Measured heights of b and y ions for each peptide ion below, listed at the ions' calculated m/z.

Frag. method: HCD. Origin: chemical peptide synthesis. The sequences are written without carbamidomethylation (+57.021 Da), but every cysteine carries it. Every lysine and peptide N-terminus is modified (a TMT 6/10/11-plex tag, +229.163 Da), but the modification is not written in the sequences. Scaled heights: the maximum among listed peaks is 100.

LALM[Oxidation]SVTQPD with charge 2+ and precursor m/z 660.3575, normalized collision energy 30
- 134.045,3 "y1"
- 231.098,100 "y2"
- 343.254,2 "b1"
- 359.156,2 "y3"
- 414.291,4 "b2"
- 527.375,10 "b3"
- 674.411,17 "b4"
- 761.443,20 "b5"
- 860.511,18 "b6"
- 961.559,12 "b7"
- 1089.618,25 "b8"

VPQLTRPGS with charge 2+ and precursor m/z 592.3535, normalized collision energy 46
- 163.071,2 "y2"
- 260.124,56 "y3"
- 329.239,100 "b1"
- 416.225,10 "y4"
- 426.291,5 "b2"
- 462.795,4 "b6^2"
- 517.273,13 "y5"
- 554.350,62 "b3"
- 630.357,18 "y6"
- 667.434,16 "b4"
- 758.416,14 "y7"
- 855.468,99 "y8"

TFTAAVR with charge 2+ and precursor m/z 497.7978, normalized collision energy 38
- 175.119,100 "y1"
- 274.187,35 "y2"
- 331.218,12 "b1"
- 345.224,3 "y3"
- 416.262,5 "y4"
- 478.286,6 "b2"
- 517.309,6 "y5"
- 579.334,14 "b3"
- 650.371,35 "b4"
- 664.378,13 "y6"
- 721.408,50 "b5"
- 820.477,10 "b6"

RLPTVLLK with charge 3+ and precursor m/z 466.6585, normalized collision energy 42
- 193.639,28 "b1^2"
- 250.181,2 "b2^2"
- 298.708,3 "b3^2"
- 349.232,30 "b4^2"
- 376.276,100 "y1"
- 386.271,20 "b1"
- 398.766,23 "b5^2"
- 455.308,23 "b6^2"
- 489.360,94 "y2"
- 499.355,6 "b2"
- 511.850,4 "b7^2"
- 602.444,52 "y3"
- 697.456,11 "b4"
- 701.512,13 "y4"
- 796.524,15 "b5"
- 802.560,3 "y5"
- 899.613,5 "y6"
- 909.608,11 "b6"
- 1022.692,2 "b7"

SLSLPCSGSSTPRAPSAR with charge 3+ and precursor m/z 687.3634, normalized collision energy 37
- 175.119,55 "y1"
- 246.156,4 "y2"
- 317.202,29 "b1"
- 377.720,14 "y7^2"
- 428.243,2 "y8^2"
- 430.286,13 "b2"
- 501.278,16 "y5"
- 517.318,58 "b3"
- 543.786,5 "y11^2"
- 587.302,5 "y12^2"
- 630.402,100 "b4"
- 657.379,5 "y6"
- 715.844,58 "y14^2"
- 754.432,4 "y7"
- 780.406,8 "b13^2"
- 815.902,29 "y16^2"
- 872.444,14 "y17^2"
- 887.486,9 "b6"
- 907.967,8 "b16^2"
- 943.486,18 "b17^2"

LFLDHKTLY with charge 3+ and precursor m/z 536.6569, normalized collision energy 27
- 182.081,22 "y1"
- 295.165,11 "y2"
- 396.213,7 "y3"
- 428.250,63 "b5^2"
- 445.768,41 "y5^2"
- 490.323,11 "b2"
- 503.282,7 "y6^2"
- 603.407,11 "b3"
- 606.879,89 "b6^2"
- 657.403,22 "b7^2"
- 713.945,4 "b8^2"
- 718.434,100 "b4"
- 753.471,44 "y4"

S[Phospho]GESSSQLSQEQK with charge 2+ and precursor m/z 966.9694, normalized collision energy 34
- 376.276,100 "y1"
- 397.169,46 "b1"
- 504.334,90 "y2"
- 583.233,27 "b3"
- 633.377,53 "y3"
- 670.265,4 "b4"
- 761.435,36 "y4"
- 848.468,92 "y5"
- 961.552,45 "y6"
- 972.387,7 "b7"
- 1085.471,12 "b8"
- 1089.610,16 "y7"
- 1176.642,19 "y8"
- 1263.674,17 "y9"
- 1350.706,30 "y10"
- 1479.749,7 "y11"
- 1536.770,17 "y12"

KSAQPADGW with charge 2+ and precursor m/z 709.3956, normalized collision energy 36
- 205.097,10 "y1"
- 262.119,8 "y2"
- 377.146,3 "y3"
- 437.282,100 "b4^2"
- 448.183,1 "y4"
- 485.808,11 "b5^2"
- 521.326,22 "b6^2"
- 545.235,22 "y5"
- 578.840,92 "b7^2"
- 587.428,13 "b1"
- 607.351,14 "b8^2"
- 674.460,11 "b2"
- 745.497,19 "b3"
- 873.556,42 "b4"
- 1041.646,2 "b6"
- 1156.673,4 "b7"
- 1213.694,2 "b8"

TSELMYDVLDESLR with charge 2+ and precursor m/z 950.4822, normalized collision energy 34
- 175.119,42 "y1"
- 288.203,7 "y2"
- 331.218,25 "b1"
- 375.235,29 "y3"
- 418.250,14 "b2"
- 504.278,100 "y4"
- 547.292,51 "b3"
- 619.305,9 "y5"
- 660.377,43 "b4"
- 732.389,8 "y6"
- 791.417,46 "b5"
- 831.457,75 "y7"
- 946.484,14 "y8"
- 954.480,15 "b6"
- 1069.507,84 "b7"
- 1109.547,23 "y9"
- 1168.576,23 "b8"
- 1240.588,25 "y10"
- 1281.660,11 "b9"
- 1353.672,19 "y11"
- 1396.687,28 "b10"
- 1482.714,7 "y12"
- 1525.729,6 "b11"
- 1569.746,18 "y13"
- 1612.761,2 "b12"
- 1725.845,5 "b13"

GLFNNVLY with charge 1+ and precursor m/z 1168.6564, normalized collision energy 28
- 287.192,3 "b1"
- 400.276,12 "b2"
- 547.344,15 "b3"
- 661.387,17 "b4"
- 775.430,48 "b5"
- 874.498,100 "b6"
- 987.582,95 "b7"